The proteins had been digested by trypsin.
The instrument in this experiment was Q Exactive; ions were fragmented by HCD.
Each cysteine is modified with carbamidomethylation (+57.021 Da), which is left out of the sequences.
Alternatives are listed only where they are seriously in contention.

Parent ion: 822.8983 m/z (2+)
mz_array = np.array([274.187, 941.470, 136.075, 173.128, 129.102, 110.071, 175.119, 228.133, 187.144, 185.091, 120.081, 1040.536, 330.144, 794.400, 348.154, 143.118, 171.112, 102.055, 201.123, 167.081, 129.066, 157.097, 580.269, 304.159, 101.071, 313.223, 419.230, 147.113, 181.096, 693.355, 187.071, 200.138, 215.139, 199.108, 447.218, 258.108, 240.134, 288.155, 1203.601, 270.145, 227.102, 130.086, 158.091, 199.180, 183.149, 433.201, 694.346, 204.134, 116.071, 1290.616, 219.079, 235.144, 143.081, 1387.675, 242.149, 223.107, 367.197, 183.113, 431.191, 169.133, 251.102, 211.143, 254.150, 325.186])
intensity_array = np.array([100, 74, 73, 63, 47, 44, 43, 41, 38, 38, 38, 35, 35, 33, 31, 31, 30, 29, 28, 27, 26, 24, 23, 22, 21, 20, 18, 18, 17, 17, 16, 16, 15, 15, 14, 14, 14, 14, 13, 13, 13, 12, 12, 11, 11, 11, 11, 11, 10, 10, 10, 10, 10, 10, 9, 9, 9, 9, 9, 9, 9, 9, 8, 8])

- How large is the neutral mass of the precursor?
  1643.782 Da, which is the difference m/z − 1.00728 multiplied by 2.

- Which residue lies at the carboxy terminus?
  R (arginine).

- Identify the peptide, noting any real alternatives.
  #1 AGEPSYVFTLFEER 0.99

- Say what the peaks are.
  101.071 is a2+, 102.055 is imm(E), 120.081 is imm(F), 129.066 is b2+, 136.075 is imm(Y), 158.091 is y1-NH3+, 175.119 is y1+, 258.108 is b3+, 304.159 is y2+, 330.144 is internal PSY-H2O, 348.154 is internal PSY, 433.201 is y3+, 580.269 is y4+, 693.355 is y5+, 694.346 is y11++, 794.400 is y6+, 941.470 is y7+, 1040.536 is y8+, 1203.601 is y9+, 1290.616 is y10+, 1387.675 is y11+

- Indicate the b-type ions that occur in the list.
  b2 and b3.

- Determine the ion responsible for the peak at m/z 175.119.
  The signal at m/z 175.119 corresponds to y1+, namely the last residue (R), charge 1+.

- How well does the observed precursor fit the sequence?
  We calculate m/z 822.8988, so the error is -0.7 ppm.

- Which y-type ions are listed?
  y1, y2, y3, y4, y5, y6, y7, y8, y9, y10 and y11.